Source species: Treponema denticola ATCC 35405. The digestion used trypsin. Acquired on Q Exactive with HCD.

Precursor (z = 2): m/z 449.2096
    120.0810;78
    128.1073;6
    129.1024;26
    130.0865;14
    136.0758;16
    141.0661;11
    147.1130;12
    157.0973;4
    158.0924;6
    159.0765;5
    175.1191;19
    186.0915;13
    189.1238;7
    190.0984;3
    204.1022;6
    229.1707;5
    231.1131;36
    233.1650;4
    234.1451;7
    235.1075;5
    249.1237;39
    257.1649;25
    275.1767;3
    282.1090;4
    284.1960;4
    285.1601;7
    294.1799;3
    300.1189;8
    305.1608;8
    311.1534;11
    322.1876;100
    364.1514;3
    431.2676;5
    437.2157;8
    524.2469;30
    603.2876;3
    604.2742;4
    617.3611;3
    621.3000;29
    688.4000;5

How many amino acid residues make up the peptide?
The peptide is 7 residues long.

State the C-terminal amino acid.
The residue is arginine (R).

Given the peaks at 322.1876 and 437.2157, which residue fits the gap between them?
A difference of 115.0281 is observed; it matches aspartate (D), residue mass 115.0269.

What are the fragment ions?
  175.1191 y1 +R
  322.1876 y2 +F
  437.2157 y3 +D
  524.2469 y4 +S
  621.3000 y5 +P
  311.1534 y5(2+)
  158.0924 y1-NH3
  305.1608 y2-NH3
  603.2876 y5-H2O
  604.2742 y5-NH3
  249.1237 a2
  282.1090 int PSD-H2O
  300.1189 int PSD
  120.0810 imm F

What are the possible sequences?
EFPSDFR
P(correct): 0.99
Also possible: none in contention

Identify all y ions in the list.
y1, y2, y3, y4 and y5.

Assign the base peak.
m/z 322.1876 is labelled y2, which refers to the last 2 residues (FR), charge 1+.

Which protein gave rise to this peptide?
Histidine kinase/HSP90-like ATPase domain-containing protein (TDE_1121, Q73NN1), residues 25 to 31.